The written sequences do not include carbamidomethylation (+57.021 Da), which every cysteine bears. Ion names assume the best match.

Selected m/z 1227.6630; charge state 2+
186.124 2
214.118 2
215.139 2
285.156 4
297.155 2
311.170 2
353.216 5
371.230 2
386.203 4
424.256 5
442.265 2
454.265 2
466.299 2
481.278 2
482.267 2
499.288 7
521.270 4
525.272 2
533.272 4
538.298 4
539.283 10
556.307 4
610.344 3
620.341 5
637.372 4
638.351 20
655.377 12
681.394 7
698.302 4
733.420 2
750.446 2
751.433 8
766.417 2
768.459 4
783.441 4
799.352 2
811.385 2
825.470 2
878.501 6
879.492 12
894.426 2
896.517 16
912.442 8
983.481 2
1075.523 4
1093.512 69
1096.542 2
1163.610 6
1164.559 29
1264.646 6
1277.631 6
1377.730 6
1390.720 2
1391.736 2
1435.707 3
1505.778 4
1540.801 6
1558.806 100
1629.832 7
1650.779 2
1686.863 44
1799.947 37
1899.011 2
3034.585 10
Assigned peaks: 186.12 is NV-CO internal, 214.12 is NV internal, 215.14 is LT internal, 285.16 is ANV internal, 297.16 is GAPA internal, 353.22 is b4-H2O, 371.23 is b4, 386.20 is TANV internal, 424.26 is b5-H2O, 442.27 is b5, 466.30 is PALLA internal, 533.27 is y4, 538.30 is b6-H2O, 539.28 is b6-NH3, 556.31 is b6, 637.37 is b7-H2O, 638.35 is b7-NH3, 655.38 is b7, 698.30 is PGQFMH internal, 750.45 is b8-H2O, 751.43 is b8-NH3, 768.46 is b8, 811.39 is y6, 878.50 is b10-H2O, 879.49 is b10-NH3, 896.52 is b10, 1093.51 is y9, 1164.56 is y10, 1277.63 is y11, 1390.72 is y12, 1540.80 is y14-H2O, 1558.81 is y14, 1629.83 is y15, 1686.86 is y16, 1799.95 is y17, 1899.01 is y18
Proposed peptide: GVLTANVLGAPALLAPGQFMHTLY, probability 99%
PTMs: none; Calculated mass: 2453.3141 Da; Precursor error: -1.1 ppm; Matched intensity: 81%; Backbone bonds with an ion: 13 of 23; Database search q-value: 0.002; Order taken from the database: G1-T4, P11-A12, P16-Q18, F19-M20, H21-Y24

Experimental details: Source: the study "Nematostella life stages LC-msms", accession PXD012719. The sample was prepared from Nematostella vectensis. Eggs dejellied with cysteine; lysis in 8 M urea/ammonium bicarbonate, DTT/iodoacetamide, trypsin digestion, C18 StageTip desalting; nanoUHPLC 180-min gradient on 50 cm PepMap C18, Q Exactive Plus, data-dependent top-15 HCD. Protease used: trypsin. These are deconvoluted peaks, so an ion of higher charge, the precursor included, can appear at its 1+ m/z.